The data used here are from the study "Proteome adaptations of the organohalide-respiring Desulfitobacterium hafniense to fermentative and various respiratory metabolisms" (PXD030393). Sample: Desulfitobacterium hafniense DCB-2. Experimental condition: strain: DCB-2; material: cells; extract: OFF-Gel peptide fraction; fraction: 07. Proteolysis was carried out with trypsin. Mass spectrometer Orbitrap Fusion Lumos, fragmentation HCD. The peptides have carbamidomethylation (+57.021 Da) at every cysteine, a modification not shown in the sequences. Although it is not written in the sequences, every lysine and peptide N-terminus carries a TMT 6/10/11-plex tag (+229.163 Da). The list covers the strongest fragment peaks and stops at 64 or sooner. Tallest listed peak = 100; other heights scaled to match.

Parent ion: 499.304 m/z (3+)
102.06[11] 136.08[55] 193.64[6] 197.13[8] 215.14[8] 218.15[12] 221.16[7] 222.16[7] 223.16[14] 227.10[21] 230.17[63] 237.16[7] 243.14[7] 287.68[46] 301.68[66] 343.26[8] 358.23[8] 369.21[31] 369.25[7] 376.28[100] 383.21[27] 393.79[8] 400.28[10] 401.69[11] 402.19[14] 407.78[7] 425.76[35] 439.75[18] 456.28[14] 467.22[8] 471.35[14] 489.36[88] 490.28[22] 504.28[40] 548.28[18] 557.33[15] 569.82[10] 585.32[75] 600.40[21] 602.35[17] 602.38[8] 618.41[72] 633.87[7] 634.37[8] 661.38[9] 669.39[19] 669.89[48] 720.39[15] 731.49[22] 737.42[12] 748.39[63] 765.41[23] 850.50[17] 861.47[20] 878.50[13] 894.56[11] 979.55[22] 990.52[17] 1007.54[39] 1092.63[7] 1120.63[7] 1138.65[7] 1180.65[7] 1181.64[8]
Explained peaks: 102.06 [imm E], 136.08 [imm Y], 193.64 [b1++], 215.14 [int. LE-CO], 230.17 [cleaved tag], 237.16 [b2++], 243.14 [int. LE], 301.68 [b3++], 376.28 [y1], 383.21 [b4++], 439.75 [b5++], 456.28 [b2-NH3], 471.35 [y2-H2O], 489.36 [y2], 504.28 [b6++], 585.32 [b3-NH3], 600.40 [y3-H2O], 602.35 [b3], 618.41 [y3], 731.49 [y4], 737.42 [a4], 748.39 [b4-NH3], 765.41 [b4], 850.50 [a5], 861.47 [b5-NH3], 878.50 [b5], 894.56 [y5], 979.55 [a6], 990.52 [b6-NH3], 1007.54 [b6], 1092.63 [y7-H2O], 1120.63 [b7]
Sequence: RSEYLELK
Confidence: 99%
Other contenders: none in contention
Modified residues: only the fixed ones
Matched intensity: 68%
Bond coverage: 7 of 7
Protein match: Acetaldehyde dehydrogenase (Dhaf_1244, B8G186)
Neutral mass: 1494.890 Da